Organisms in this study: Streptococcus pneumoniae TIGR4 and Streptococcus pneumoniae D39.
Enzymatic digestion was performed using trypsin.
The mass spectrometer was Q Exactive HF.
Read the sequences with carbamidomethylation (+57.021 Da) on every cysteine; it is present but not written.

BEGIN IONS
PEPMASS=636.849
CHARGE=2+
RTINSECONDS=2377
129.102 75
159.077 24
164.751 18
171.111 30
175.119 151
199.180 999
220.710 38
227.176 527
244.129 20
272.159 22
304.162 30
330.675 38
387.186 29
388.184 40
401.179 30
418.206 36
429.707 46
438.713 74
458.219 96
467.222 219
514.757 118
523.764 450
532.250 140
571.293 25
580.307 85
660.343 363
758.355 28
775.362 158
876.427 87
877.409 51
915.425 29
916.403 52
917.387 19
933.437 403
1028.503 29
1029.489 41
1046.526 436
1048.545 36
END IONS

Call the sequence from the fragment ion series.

The precursor is at m/z 636.849, its charge is 2+, and its neutral mass is 1271.683 Da.

y ions, from the C-terminus, starting at water plus a proton (19.018):
y1 175.119: +156.101 = R
y2 304.162: +129.043 = E
y3 418.206: +114.044 = N
y4 532.250: +114.044 = N
y5 660.343: +128.093 = K
y6 775.362: +115.019 = D
y7 876.427: +101.065 = T
y8 933.437: +57.010 = G
y9 1046.526: +113.089 = L/I
From the last y ion to the whole peptide (MH+): 226.16 = tentatively L/I + L/I

Putting the steps together: (226.16 Da)LGTDKNNER. This is not a full sequence. Any L could be I.

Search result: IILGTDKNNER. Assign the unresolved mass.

II weighs 226.168, for the gap of 226.16.
The whole peptide comes to 1271.683 Da, against 1271.683 measured.

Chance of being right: 99%
Ions assigned:
| m/z | ion |
|---|---|
| 175.119 | y1+ |
| 304.162 | y2+ |
| 418.206 | y3+ |
| 532.250 | y4+ |
| 660.343 | y5+ |
| 330.675 | y5++ |
| 775.362 | y6+ |
| 388.184 | y6++ |
| 876.427 | y7+ |
| 438.713 | y7++ |
| 933.437 | y8+ |
| 467.222 | y8++ |
| 1046.526 | y9+ |
| 523.764 | y9++ |
| 580.307 | y10++ |
| 227.176 | b2+ |
| 401.179 | y3-NH3+ |
| 429.707 | y7-H2O++ |
| 915.425 | y8-H2O+ |
| 916.403 | y8-NH3+ |
| 458.219 | y8-H2O++ |
| 1028.503 | y9-H2O+ |
| 1029.489 | y9-NH3+ |
| 514.757 | y9-H2O++ |
| 199.180 | a2+ |
| 159.077 | int(GT) |
| 244.129 | int(DK) |
| 272.159 | int(LGT) |
| 387.186 | int(LGTD) |